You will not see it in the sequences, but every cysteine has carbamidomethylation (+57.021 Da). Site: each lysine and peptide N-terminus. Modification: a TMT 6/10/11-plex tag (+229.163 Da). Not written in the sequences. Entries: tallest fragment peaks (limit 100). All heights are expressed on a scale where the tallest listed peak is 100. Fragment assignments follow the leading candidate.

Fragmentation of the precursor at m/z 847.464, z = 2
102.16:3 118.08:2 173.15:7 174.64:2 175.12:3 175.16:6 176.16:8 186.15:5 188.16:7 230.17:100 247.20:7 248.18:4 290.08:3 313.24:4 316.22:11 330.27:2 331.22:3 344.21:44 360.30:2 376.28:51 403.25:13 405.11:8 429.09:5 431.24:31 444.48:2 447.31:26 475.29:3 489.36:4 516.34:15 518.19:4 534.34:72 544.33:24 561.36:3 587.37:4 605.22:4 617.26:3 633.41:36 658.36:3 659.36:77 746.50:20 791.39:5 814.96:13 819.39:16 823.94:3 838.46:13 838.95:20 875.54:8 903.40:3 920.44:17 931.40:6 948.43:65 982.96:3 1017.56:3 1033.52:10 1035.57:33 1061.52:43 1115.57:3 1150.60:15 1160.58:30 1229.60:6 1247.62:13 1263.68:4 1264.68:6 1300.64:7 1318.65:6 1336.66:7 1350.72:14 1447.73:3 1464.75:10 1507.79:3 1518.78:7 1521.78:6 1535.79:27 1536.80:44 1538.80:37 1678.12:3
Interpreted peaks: y1 376.28, y2 447.31, y3 534.34, y4 633.41, y5 746.50, y6 875.54, y7 1035.57, y8 1150.60, y9 1263.68, y10 1350.72, b1 344.21, b2 431.24, b3 544.33, b4 659.36, b5 819.39, b6 948.43, b7 1061.52, b8 1160.58, b9 1247.62, b10 1318.65, y7-H2O 1017.56, b6-NH3 931.40, b9-H2O 1229.60, b10-H2O 1300.64, a1 316.22, a2 403.25, a3 516.34, a5 791.39, a6 920.44, a7 1033.52, precursor-H2O^2 838.46, precursor-NH3^2 838.95, CE internal 290.08, DCE internal 405.11, LDCE internal 518.19, intact tag 230.17, y9 13C 1264.68
Call: NSLDCEIVSAK
Probability correct: 99%
Also possible: none
Chemical formula: C66[13C]8H126N16[15N]2O24S
Bonds covered: 10 of 10
From protein: Adenylyl cyclase-associated protein 1 (Cap1, Q08163)
Position in protein: 422-432
Precursor neutral mass: 1692.913 Da
Residues the ladder does not order: none

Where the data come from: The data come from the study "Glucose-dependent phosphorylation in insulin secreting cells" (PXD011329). Origin (species): Rattus norvegicus. RIPA lysis, TCEP reduction, iodoacetamide alkylation, methanol/chloroform precipitation, trypsin/LysC digestion, TMT10plex labelling and pooling, TiO2 phosphopeptide enrichment; nano RP-LC MS/MS on an LTQ Orbitrap Elite with C18 PepMap columns. Experimental condition: strain: INS-1E; material: cell lysate; medium: Krebs-Ringer bicarbonate HEPES buffer; multiplexed conditions: high glucose 16.7 mM and low glucose 2.5 mM at 5, 30 and 60 min. The digest was prepared with trypsin. These spectra were measured on LTQ Orbitrap Elite.